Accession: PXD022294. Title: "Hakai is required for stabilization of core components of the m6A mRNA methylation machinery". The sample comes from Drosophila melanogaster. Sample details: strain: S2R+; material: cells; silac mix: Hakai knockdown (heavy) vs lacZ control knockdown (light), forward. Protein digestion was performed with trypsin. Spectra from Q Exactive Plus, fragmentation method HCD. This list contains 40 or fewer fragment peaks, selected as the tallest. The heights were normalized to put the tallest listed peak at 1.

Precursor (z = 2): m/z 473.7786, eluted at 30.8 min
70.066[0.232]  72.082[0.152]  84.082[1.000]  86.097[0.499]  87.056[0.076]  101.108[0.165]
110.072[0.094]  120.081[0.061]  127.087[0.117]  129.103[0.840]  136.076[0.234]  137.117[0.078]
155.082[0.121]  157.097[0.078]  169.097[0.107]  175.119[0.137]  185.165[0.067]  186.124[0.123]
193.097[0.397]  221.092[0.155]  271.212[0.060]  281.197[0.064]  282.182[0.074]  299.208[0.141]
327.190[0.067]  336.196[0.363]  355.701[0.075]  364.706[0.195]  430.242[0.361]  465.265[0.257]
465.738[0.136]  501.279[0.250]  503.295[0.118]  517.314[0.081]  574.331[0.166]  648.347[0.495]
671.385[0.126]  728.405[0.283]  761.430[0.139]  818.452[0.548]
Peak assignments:
* 175.119 = y1 +R
* 430.242 = y4 +PGT
* 501.279 = y5 +A
* 648.347 = y6 +F
* 761.430 = y7 +I
* 818.452 = y8 +G
* 186.124 = b2 +KG
* 299.208 = b3 +I
* 517.314 = b5 +FA
* 671.385 = b7 +PG
* 336.196 = b7^2+
* 169.097 = b2-NH3
* 281.197 = b3-H2O
* 282.182 = b3-NH3
* 327.190 = b7-H2O^2+
* 101.108 = a1
* 271.212 = a3
* 465.265 = p-NH3^2+
* 127.087 = internal-PG-CO
* 155.082 = internal-PG
* 70.066 = immonium P
* 84.082 = immonium K-NH3
* 86.097 = immonium L/I
* 120.081 = immonium F
Possible sequences:
1. KGIFAPGTR (very strong, 99%)
Mods: none
Formula: C43H71N13O11
Precursor mass error: +3.2 ppm
Bonds covered: 7 of 8
Neutral mass: 945.543 Da
Stretches of unproven order: P6-G7